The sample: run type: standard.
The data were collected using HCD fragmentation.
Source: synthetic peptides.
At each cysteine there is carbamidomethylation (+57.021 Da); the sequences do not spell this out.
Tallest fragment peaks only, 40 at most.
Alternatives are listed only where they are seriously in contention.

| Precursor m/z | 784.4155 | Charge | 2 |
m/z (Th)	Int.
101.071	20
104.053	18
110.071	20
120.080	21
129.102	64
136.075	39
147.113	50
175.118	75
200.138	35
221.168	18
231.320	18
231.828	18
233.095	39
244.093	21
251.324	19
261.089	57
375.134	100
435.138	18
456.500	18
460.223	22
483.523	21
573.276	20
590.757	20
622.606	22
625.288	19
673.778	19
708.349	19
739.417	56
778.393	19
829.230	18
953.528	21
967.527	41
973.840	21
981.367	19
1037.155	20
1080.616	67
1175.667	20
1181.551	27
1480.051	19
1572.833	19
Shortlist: {"MENILLDERGHLK": "99%"}
Modified residues: none
Calculated monoisotopic mass: 1566.8188 Da
Bonds covered: 6 of 12
Measured neutral mass: 1566.816 Da
Order taken from the database: M1-E2, L6-D7, E8-L12
Peak identities:
ion	m/z
b3	375.134
y9	1080.616
y1-H2O	129.102
b2	261.089
y6	739.417
y1	147.113
y8	967.527
a2	233.095
y10-H2O	1175.667
immonium H	110.071
immonium M	104.053